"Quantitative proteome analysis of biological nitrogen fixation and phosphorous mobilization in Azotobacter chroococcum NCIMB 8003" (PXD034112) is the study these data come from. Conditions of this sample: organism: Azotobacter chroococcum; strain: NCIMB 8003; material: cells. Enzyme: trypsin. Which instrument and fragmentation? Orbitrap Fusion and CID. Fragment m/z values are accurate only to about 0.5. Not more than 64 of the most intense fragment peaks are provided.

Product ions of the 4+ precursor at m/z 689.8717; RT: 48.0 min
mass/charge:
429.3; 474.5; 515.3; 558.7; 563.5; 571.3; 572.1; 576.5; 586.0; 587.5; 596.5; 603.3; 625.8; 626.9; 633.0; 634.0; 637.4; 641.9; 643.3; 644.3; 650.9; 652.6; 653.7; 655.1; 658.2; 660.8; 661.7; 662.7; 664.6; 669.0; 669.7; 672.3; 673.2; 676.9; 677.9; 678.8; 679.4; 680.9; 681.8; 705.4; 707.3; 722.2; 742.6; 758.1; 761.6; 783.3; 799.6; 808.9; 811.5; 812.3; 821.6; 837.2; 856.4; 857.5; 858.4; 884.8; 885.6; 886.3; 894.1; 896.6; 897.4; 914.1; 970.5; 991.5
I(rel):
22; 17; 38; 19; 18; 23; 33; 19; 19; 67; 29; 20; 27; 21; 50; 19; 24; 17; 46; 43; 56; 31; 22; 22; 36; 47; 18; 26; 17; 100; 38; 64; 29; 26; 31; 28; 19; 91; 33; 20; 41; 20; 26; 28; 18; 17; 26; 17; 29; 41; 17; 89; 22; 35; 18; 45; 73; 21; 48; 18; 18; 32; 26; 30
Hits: {"RNMIQVDLNGTTLQYPVKSAHGASR": "highly likely, 90%"}
PTMs: none
Calculated monoisotopic mass: 2755.4188 Da
Error: +14.1 ppm
Residues the ladder does not order: R1-I4, V6-D7, Q14-R25
Peak annotations:
| m/z | ion |
|---|---|
| 429.3 | b7^2 |
| 515.3 | b4 |
| 571.3 | b10^2 |
| 643.3 | b5 |
| 650.9 | y12^2 |
| 672.3 | b12^2 |
| 707.3 | y13^2 |
| 758.1 | y14^2 |
| 808.9 | y15^2 or b22^3 |
| 837.2 | y16^2 |
| 857.5 | b7 |
| 858.4 | b7 M+1 |
| 894.1 | y17^2 |
| 970.5 | b8 |